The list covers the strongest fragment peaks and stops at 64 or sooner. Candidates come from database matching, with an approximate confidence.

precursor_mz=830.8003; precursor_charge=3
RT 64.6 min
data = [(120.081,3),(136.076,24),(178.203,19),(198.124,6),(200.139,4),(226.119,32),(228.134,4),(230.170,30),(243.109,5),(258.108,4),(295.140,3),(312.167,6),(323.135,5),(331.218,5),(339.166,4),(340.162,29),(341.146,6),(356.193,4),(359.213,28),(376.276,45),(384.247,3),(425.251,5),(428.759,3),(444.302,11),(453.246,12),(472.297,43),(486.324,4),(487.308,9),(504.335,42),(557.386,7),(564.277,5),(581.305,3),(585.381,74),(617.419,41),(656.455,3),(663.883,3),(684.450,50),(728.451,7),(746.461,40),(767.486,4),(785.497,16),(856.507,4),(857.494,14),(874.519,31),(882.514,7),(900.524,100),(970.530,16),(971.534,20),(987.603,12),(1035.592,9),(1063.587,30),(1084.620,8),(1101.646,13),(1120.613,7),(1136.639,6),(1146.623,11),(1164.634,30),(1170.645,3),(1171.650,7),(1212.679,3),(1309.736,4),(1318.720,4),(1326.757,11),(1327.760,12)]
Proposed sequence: (tmt)-EIIVTDYTPQNLQELQK(tmt)
Posterior probability: 0.99
Molecular formula: C106[13C]8H186N24[15N]2O35
Calculated monoisotopic mass: 2489.3783 Da
Bond coverage: 15 of 16
Peak labels:
376.276	y1 +K(tmt)
504.335	y2 +Q
617.419	y3 +L
746.461	y4 +E
874.519	y5 +Q
987.603	y6 +L
1101.646	y7 +N
1326.757	y9 +PQ
663.883	y9^2
359.213	b1 +(tmt)-E
472.297	b2 +I
585.381	b3 +I
684.450	b4 +V
785.497	b5 +T
900.524	b6 +D
1063.587	b7 +Y
1164.634	b8 +T
486.324	y2-18
487.308	y2-17
728.451	y4-18
856.507	y5-18
857.494	y5-17
428.759	y5-18^2
1084.620	y7-17
1212.679	y8-17
1309.736	y9-17
767.486	b5-18
882.514	b6-18
1146.623	b8-18
331.218	a1
444.302	a2
557.386	a3
656.455	a4
1035.592	a7
1136.639	a8
198.124	internal PQ-28
200.139	internal NL-28
226.119	internal PQ
228.134	internal NL
243.109	internal QN
258.108	internal QE
340.162	internal PQN
356.193	internal QNL
453.246	internal PQNL
581.305	internal PQNLQ
136.076	imm. Y
230.170	intact tag
1327.760	y9+i

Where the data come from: Sample species: Mus musculus. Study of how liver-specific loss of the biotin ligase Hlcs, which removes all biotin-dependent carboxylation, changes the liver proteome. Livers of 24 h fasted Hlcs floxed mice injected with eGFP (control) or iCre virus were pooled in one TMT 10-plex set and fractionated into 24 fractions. Recorded for this sample: run type: fraction series; material: liver; genotype: Hlcs floxed; time: 24 h fasted; tmt mix: eGFP-injected control and iCre-injected Hlcs liver knockout; fraction: 4. Digest: trypsin. The instrument in this experiment was Orbitrap Fusion Lumos; ions were fragmented by HCD.